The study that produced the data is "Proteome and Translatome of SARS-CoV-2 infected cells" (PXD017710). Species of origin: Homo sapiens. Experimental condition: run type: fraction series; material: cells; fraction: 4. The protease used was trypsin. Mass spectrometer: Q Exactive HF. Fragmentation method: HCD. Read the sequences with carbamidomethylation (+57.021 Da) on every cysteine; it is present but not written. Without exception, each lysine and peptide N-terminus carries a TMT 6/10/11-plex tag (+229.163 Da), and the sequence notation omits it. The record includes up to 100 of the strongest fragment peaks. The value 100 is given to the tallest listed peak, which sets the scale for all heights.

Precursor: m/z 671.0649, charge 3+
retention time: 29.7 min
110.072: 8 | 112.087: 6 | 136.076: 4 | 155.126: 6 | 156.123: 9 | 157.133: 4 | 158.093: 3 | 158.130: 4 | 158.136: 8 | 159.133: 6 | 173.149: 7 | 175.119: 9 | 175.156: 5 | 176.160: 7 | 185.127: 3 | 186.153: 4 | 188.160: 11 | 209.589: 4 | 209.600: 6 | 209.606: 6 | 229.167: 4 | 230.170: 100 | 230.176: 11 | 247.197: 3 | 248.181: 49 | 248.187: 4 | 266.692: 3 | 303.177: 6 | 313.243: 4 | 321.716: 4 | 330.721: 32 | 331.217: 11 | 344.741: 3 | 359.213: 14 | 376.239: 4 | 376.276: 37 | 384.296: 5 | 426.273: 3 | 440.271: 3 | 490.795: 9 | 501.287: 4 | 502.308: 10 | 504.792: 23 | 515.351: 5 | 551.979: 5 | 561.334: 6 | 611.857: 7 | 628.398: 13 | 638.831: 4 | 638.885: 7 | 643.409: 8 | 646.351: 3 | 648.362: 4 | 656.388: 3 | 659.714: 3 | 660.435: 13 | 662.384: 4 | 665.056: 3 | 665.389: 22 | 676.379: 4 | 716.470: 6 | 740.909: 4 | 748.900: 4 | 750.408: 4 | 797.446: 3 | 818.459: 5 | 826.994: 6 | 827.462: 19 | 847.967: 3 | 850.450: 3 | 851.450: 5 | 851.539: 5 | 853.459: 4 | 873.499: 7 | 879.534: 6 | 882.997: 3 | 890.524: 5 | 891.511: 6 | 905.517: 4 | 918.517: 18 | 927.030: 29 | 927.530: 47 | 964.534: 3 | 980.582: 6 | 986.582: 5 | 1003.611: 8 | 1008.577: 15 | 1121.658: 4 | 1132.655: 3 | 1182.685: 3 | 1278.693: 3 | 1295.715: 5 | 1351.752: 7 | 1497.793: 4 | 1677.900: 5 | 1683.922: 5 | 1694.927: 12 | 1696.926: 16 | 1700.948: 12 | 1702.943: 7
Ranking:
* EKYEITEQRK, 99%
PTMs: only the fixed ones
Calculated monoisotopic mass: 2010.1718 Da
Mass error: +0.5 ppm
Cleavages seen: 9 of 9
Protein: Large ribosomal subunit protein eL6 (RPL6, Q02878)
Precursor neutral mass: 2010.173 Da
Stretches of unproven order: none
Matched peaks: 376.28 y1; 266.69 y2^2; 660.44 y3; 330.72 y3^2; 890.52 y5; 1003.61 y6; 502.31 y6^2; 1132.66 y7; 1295.72 y8; 648.36 y8^2; 826.99 y9^2; 359.21 b1; 716.47 b2; 879.53 b3; 440.27 b3^2; 1008.58 b4; 504.79 b4^2; 1121.66 b5; 561.33 b5^2; 611.86 b6^2; 1351.75 b7; 676.38 b7^2; 818.46 b9^2; 515.35 y2-NH3; 643.41 y3-NH3; 873.50 y5-NH3; 986.58 y6-NH3; 1278.69 y8-NH3; 331.22 a1; 851.54 a3; 980.58 a4; 665.06 prec-H2O^3; 665.39 prec-NH3^3; 112.09 immonium R-NH3; 136.08 immonium Y; 230.17 cleaved tag